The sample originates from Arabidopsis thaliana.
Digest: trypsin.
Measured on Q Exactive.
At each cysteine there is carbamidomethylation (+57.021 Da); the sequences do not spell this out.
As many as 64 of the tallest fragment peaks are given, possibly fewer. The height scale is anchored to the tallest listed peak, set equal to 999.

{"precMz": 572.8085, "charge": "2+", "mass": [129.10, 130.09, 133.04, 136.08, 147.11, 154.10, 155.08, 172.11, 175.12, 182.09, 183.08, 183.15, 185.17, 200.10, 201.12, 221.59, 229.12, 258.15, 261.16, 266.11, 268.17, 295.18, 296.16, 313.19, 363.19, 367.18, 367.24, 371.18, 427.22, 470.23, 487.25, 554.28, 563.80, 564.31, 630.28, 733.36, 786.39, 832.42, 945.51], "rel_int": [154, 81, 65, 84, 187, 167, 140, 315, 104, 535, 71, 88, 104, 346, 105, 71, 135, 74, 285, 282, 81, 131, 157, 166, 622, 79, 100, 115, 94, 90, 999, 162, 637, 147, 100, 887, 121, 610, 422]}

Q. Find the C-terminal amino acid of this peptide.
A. K (lysine).

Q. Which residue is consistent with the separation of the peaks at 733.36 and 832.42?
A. The two peaks differ by 99.06; this matches valine (V), residue mass 99.07.

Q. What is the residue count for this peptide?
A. The peptide has 10 residues.

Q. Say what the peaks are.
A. 147.11 = y(1), 363.19 = y(3), 733.36 = y(6), 367.18 = y(6)^2, 832.42 = y(7), 945.51 = y(8), 200.10 = b(2), 313.19 = b(3), 129.10 = y(1)-18, 130.09 = y(1)-17, 258.15 = y(2)-18, 182.09 = b(2)-18, 183.08 = b(2)-17, 295.18 = b(3)-18, 296.16 = b(3)-17, 554.28 = b(5)-18, 172.11 = a(2), 563.80 = prec-18^2, 201.12 = internal IS, 371.18 = internal CPI, 427.22 = internal PISE, 133.04 = imm(C(cam))

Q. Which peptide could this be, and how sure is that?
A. QAIVCPISEK
Confidence: very strong

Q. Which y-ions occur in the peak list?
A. y1, y3, y6, y7 and y8.

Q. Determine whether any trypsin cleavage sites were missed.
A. Missed sites: 0.

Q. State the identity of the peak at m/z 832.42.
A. Identity of m/z 832.42: y(7) - the last 7 residues (VCPISEK), charge 1+.

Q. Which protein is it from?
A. Threonine--tRNA ligase, mitochondrial 1 (THRRS, O04630), residues 614 to 623 (other genes whose proteins hold it: 3).